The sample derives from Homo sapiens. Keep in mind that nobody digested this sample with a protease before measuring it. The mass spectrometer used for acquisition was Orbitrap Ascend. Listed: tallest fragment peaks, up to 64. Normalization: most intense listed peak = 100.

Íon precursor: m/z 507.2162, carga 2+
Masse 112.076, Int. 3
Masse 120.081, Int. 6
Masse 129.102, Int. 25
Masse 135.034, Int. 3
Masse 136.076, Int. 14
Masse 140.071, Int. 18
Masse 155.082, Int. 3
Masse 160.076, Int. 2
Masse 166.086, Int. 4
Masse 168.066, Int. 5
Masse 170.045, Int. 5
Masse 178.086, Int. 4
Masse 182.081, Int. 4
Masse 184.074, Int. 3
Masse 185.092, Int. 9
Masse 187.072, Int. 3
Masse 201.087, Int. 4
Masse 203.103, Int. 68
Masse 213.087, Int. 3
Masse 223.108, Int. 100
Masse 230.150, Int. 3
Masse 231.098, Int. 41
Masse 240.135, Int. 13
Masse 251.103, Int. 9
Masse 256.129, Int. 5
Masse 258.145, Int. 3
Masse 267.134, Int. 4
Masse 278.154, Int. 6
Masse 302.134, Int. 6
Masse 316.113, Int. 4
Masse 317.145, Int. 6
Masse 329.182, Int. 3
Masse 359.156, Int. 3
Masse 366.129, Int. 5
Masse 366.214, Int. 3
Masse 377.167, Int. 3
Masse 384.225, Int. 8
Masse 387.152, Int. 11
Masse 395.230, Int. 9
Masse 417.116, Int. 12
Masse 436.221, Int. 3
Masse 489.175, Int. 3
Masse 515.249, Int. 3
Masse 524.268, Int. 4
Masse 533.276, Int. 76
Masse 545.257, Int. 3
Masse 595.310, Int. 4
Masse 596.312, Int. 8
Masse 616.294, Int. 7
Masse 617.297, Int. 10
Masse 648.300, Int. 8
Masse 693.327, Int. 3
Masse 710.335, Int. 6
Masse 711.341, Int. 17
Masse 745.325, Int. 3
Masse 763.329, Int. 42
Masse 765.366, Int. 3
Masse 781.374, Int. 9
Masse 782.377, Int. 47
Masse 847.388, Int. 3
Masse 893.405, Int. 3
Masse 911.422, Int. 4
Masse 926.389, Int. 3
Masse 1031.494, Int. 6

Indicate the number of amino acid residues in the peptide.
9 residues.

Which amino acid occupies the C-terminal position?
Methionine, symbol M.

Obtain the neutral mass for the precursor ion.
By the relation M = (m/z − 1.00728) × 2, M is 1012.418 Da.

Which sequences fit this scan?
SYDDPGTKM
Confidence: 99%

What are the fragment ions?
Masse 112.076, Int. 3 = unknown
Masse 120.081, Int. 6 = unknown
Masse 129.102, Int. 25 = unknown
Masse 135.034, Int. 3 = unknown
Masse 136.076, Int. 14 = imm. Y
Masse 140.071, Int. 18 = unknown
Masse 155.082, Int. 3 = unknown
Masse 160.076, Int. 2 = unknown
Masse 166.086, Int. 4 = unknown
Masse 168.066, Int. 5 = unknown
Masse 170.045, Int. 5 = unknown
Masse 178.086, Int. 4 = unknown
Masse 182.081, Int. 4 = unknown
Masse 184.074, Int. 3 = unknown
Masse 185.092, Int. 9 = unknown
Masse 187.072, Int. 3 = unknown
Masse 201.087, Int. 4 = unknown
Masse 203.103, Int. 68 = unknown
Masse 213.087, Int. 3 = unknown
Masse 223.108, Int. 100 = a2
Masse 230.150, Int. 3 = unknown
Masse 231.098, Int. 41 = unknown
Masse 240.135, Int. 13 = unknown
Masse 251.103, Int. 9 = b2
Masse 256.129, Int. 5 = internal PGT
Masse 258.145, Int. 3 = unknown
Masse 267.134, Int. 4 = unknown
Masse 278.154, Int. 6 = y2
Masse 302.134, Int. 6 = unknown
Masse 316.113, Int. 4 = unknown
Masse 317.145, Int. 6 = unknown
Masse 329.182, Int. 3 = unknown
Masse 359.156, Int. 3 = unknown
Masse 366.129, Int. 5 = b3
Masse 366.214, Int. 3 = unknown
Masse 377.167, Int. 3 = unknown
Masse 384.225, Int. 8 = internal PGTK
Masse 387.152, Int. 11 = unknown
Masse 395.230, Int. 9 = unknown
Masse 417.116, Int. 12 = unknown
Masse 436.221, Int. 3 = y4
Masse 489.175, Int. 3 = unknown
Masse 515.249, Int. 3 = unknown
Masse 524.268, Int. 4 = unknown
Masse 533.276, Int. 76 = y5
Masse 545.257, Int. 3 = unknown
Masse 595.310, Int. 4 = unknown
Masse 596.312, Int. 8 = unknown
Masse 616.294, Int. 7 = unknown
Masse 617.297, Int. 10 = unknown
Masse 648.300, Int. 8 = y6
Masse 693.327, Int. 3 = unknown
Masse 710.335, Int. 6 = unknown
Masse 711.341, Int. 17 = unknown
Masse 745.325, Int. 3 = y7-H2O
Masse 763.329, Int. 42 = y7
Masse 765.366, Int. 3 = unknown
Masse 781.374, Int. 9 = unknown
Masse 782.377, Int. 47 = unknown
Masse 847.388, Int. 3 = unknown
Masse 893.405, Int. 3 = unknown
Masse 911.422, Int. 4 = unknown
Masse 926.389, Int. 3 = y8
Masse 1031.494, Int. 6 = unknown
Likely co-fragmented peptide: TEADAEKTF, charge 2, m/z 506.24; its peaks: y1 166.086, b2 231.098, y2 267.134, b3 302.134, y3 395.230, y4 524.268, y5 595.310, y6 710.335, y7 781.374